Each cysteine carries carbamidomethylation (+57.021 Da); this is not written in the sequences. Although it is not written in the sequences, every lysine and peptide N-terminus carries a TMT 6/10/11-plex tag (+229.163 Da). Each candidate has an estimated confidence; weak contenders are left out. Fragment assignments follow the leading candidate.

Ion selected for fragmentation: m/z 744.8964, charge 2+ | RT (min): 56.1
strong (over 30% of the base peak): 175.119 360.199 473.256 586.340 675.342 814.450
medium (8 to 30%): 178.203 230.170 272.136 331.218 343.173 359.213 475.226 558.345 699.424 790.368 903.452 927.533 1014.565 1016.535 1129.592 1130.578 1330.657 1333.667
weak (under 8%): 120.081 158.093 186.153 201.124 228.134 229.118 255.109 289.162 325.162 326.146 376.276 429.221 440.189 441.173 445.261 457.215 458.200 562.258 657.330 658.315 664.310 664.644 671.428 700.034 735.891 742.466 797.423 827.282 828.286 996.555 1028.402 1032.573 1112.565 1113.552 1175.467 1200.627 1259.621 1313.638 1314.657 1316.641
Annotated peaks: 360.20 = y3 | 814.45 = b5 | 675.34 = y6 | 473.26 = b2 | 586.34 = b3 | 175.12 = y1 | 1129.59 = b8 | 230.17 = cleaved tag | 558.35 = a3 | 359.21 = b1 | 699.42 = b4 | 1130.58 = y10 | 927.53 = b6 | 331.22 = a1 | 272.14 = y2-NH3 | 790.37 = y7 | 903.45 = y8 | 475.23 = y4 | 1014.57 = b7 | 343.17 = y3-NH3 | 1016.54 = y9 | 735.89 = prec-H2O^2 | 458.20 = y4-NH3 | 158.09 = y1-NH3 | 562.26 = y5 | 1113.55 = y10-NH3 | 445.26 = a2 | 657.33 = y6-H2O | 289.16 = y2 | 457.22 = y4-H2O | 797.42 = b5-NH3 | 201.12 = LS internal | 996.56 = b7-H2O | 671.43 = a4 | 229.12 = ID internal | 658.32 = y6-NH3 | 1112.57 = b8-NH3 | 228.13 = NI internal | 1200.63 = b9
Possible identities:
1. ENIIDLSN[Deamidated]ANR | 0.99
Modifications: deamidation on N8
Precursor error: -0.0 ppm
Bonds covered: 10 of 10

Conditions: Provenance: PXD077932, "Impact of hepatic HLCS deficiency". Organism(s): Mus musculus. The digest was prepared with trypsin. The instrument in this experiment was Orbitrap Fusion Lumos; ions were fragmented by HCD.